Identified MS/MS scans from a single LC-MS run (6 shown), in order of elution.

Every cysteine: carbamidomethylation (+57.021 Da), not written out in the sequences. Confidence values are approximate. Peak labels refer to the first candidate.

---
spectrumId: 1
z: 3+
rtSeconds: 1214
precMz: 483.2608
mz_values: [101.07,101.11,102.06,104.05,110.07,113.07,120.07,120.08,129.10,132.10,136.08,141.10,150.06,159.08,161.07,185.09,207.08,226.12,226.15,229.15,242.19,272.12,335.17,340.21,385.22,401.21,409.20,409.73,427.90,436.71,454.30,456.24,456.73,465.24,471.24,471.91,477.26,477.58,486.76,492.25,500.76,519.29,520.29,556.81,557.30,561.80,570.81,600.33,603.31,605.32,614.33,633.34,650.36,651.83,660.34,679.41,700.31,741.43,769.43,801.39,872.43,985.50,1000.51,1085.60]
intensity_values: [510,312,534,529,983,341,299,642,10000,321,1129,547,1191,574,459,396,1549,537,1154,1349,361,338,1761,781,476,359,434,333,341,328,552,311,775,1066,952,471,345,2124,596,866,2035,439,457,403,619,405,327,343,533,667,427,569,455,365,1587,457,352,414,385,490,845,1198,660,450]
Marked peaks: y1 at 150.06, y2 at 207.08, y3 at 335.17, y5 at 519.29, y11++ at 603.31, y12++ at 660.34, b8++ at 465.24, b9 at 1000.51, b9++ at 500.76, b10++ at 557.30, y12-NH3++ at 651.83, b2-NH3 at 226.12, b2-H2O++ at 113.07, b8-H2O++ at 456.24, b8-NH3++ at 456.73, b9-NH3++ at 492.25, a1 at 101.11, p-NH3+++ at 477.58, imm(Q) at 101.07, imm(E) at 102.06, imm(M) at 104.05
Possible identities:
  KNTRETAQAIKGM [very high]
Modified residues: none
Molecular formula: C59H106N20O20S
Backbone bonds with an ion: 7 of 12
Taxon: Homo sapiens

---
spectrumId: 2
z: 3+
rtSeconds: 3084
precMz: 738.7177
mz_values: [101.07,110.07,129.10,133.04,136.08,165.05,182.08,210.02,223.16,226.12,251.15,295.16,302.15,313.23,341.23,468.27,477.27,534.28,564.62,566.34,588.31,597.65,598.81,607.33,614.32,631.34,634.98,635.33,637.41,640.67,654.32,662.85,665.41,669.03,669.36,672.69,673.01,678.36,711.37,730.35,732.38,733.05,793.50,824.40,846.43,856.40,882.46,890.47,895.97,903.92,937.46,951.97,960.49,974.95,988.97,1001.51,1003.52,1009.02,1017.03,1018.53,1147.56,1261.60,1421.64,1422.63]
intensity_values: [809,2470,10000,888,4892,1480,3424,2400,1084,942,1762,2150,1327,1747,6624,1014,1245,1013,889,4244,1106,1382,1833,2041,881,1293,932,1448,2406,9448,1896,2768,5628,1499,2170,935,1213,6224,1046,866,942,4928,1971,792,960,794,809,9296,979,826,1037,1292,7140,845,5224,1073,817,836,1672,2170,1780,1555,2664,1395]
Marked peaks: y1 at 182.08, y2 at 295.16, y7 at 890.47, y8 at 1018.53, y9 at 1147.56, y10 at 1261.60, y11 at 1421.64, y15++ at 937.46, b3 at 341.23, b5 at 566.34, b6 at 665.41, b7 at 793.50, b8++ at 477.27, b9++ at 534.28, b10++ at 598.81, b11++ at 662.85, b12++ at 711.37, b14++ at 846.43, b15++ at 895.97, b16++ at 960.49, b17++ at 1017.03, y8-NH3 at 1001.51, b8-H2O++ at 468.27, b11-NH3++ at 654.32, b16-NH3++ at 951.97, a3 at 313.23, a6 at 637.41, p-NH3+++ at 733.05, internal-PQ at 226.12, imm(Q) at 101.07, imm(C(cam)) at 133.04, imm(Y) at 136.08
Possible identities:
  RAIPQVKCNEQPNRVEIY [very high]
Modified residues: only the fixed ones
Molecular formula: C95H156N30O29S
Backbone bonds with an ion: 13 of 17

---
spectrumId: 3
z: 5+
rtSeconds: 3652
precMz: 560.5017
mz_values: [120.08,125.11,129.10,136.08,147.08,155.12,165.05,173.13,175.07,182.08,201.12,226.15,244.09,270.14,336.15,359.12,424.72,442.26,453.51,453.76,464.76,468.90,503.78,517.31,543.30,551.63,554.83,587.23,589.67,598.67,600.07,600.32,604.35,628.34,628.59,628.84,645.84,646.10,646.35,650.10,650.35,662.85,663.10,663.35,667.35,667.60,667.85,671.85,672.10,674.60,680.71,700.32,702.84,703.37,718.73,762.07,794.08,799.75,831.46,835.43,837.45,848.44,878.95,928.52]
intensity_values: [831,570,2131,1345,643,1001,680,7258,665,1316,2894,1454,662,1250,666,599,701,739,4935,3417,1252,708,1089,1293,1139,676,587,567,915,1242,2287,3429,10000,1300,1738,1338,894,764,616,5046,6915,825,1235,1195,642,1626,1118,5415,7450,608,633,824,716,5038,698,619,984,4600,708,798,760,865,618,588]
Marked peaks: y4 at 517.31, y5 at 646.35, y6 at 703.37, y7 at 831.46, y8 at 928.52, y8++ at 464.76, y16+++ at 604.35, y19+++ at 718.73, y21+++ at 799.75, y22+++ at 837.45, b2 at 201.12, y5-H2O at 628.34, b3-H2O at 270.14, a2 at 173.13, internal-NED at 359.12
Possible identities:
  LSSINEDIDPRRTAVTTPKGETRQL as its M+1 isotope [high]
Modified residues: none
Molecular formula: C117H201N37O42
Backbone bonds with an ion: 10 of 24
Taxon: Homo sapiens

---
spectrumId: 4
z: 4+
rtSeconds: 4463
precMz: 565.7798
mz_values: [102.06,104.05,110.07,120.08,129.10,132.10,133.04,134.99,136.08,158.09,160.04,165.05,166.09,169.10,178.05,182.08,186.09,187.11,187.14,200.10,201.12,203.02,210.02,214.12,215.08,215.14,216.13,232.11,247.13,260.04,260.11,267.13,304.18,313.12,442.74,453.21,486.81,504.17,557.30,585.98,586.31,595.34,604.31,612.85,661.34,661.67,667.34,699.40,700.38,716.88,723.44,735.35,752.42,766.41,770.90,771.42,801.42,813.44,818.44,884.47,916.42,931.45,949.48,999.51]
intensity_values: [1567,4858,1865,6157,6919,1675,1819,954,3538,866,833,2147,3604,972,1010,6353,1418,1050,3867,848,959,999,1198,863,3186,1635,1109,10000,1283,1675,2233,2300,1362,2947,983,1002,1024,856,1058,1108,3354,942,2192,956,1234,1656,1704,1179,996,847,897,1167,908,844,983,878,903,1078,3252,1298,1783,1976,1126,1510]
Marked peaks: y1 at 166.09, y2 at 267.13, y5 at 595.34, y6 at 723.44, y9++ at 557.30, y13++ at 770.90, y15+++ at 585.98, y17+++ at 667.34, b2 at 260.11, b4 at 504.17, a1 at 133.04, a2 at 232.11, imm(E) at 102.06, imm(F) at 120.08, y15+++ isotope at 586.31
Possible identities:
  CVEDSKDVNVNFEKSKLTF as its M+1 isotope [high]
Modified residues: only the fixed ones
Molecular formula: C98H155N25O34S
Backbone bonds with an ion: 8 of 18
Taxon: Homo sapiens

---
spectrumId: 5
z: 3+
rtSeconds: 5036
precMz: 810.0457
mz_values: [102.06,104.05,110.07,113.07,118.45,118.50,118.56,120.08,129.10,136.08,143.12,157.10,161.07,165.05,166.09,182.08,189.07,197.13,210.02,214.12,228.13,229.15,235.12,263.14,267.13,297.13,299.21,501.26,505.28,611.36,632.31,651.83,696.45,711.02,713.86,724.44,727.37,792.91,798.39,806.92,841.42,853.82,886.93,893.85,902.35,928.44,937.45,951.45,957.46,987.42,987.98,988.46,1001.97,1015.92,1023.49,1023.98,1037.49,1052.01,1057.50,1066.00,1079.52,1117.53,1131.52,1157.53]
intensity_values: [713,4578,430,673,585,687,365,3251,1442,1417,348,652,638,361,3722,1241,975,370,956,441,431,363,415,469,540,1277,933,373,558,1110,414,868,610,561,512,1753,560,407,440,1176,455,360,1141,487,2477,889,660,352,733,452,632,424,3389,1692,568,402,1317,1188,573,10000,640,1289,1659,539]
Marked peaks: y1 at 166.09, y2 at 297.13, b4 at 501.26, b9 at 957.46, b11 at 1157.53, b13++ at 713.86, b15++ at 806.92, b16++ at 886.93, b17++ at 937.45, b18++ at 1001.97, b19++ at 1037.49, b20++ at 1066.00, b21++ at 1131.52, b17-H2O++ at 928.44, b20-NH3++ at 1057.50, internal-GM-CO at 161.07, internal-GM at 189.07, imm(E) at 102.06, imm(M) at 104.05, imm(F) at 120.08
Possible identities:
  ARLCPNSTGAEIRSVCTEAGMF as its M+1 isotope [very high]
Modified residues: only the fixed ones
Molecular formula: C99H163N31O34S3
Backbone bonds with an ion: 11 of 21
Taxon: Homo sapiens

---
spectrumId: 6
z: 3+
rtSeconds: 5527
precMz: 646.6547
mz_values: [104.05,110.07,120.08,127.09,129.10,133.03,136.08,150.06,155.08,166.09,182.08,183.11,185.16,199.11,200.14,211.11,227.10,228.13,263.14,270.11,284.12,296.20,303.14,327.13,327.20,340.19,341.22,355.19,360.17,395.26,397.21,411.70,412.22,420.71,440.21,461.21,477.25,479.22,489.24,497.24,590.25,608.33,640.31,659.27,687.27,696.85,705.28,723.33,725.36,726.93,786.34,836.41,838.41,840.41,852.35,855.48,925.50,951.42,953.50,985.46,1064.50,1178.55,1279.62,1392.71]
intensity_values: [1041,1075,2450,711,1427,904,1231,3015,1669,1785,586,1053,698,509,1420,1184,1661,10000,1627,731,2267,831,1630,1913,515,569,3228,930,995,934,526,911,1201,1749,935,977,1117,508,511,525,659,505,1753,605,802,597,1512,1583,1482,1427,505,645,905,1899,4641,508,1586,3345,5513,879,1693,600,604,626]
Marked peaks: y1 at 150.06, y2 at 263.14, y4 at 489.24, y10 at 985.46, b6 at 608.33, b7++ at 355.19, b8 at 840.41, b8++ at 420.71, b9 at 953.50, b9++ at 477.25, b13 at 1279.62, b13++ at 640.31, b14 at 1392.71, b14++ at 696.85, b15++ at 725.36, b17++ at 838.41, b8-H2O++ at 411.70, a9 at 925.50, internal-GIG at 228.13, internal-PGD at 270.11, internal-GPE at 284.12, internal-PGDG at 327.13, internal-PEL at 340.19, internal-IGPE at 397.21, internal-PGDGI at 440.21, internal-PGDGIG at 497.24, imm(M) at 104.05, imm(H) at 110.07
Possible identities:
  GGRHTVTMIPGDGIGPELM [very high]
Modified residues: none
Molecular formula: C82H136N24O26S2
Backbone bonds with an ion: 9 of 18
Taxon: Homo sapiens

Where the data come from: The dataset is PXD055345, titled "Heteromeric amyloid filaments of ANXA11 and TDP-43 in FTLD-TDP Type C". The sample originates from Homo sapiens. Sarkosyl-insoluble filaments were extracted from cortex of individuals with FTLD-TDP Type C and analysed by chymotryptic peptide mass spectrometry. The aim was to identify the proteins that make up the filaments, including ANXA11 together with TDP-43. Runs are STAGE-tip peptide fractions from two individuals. Sarkosyl-insoluble filaments, HFIP disassembly, urea, reduction/alkylation, chymotrypsin digestion, STAGE-tip fractionation (5-60% MeCN), nanoLC C18, Q Exactive Plus, DDA top15. Experimental condition: material: prefrontal cortex, sarkosyl-insoluble filament extract; clinical group: FTLD-TDP type C; extract: sarkosyl-insoluble, chymotrypsin digest; fraction: 4. Digestion: chymotrypsin. Fragment spectra were generated by HCD and measured on Q Exactive Plus.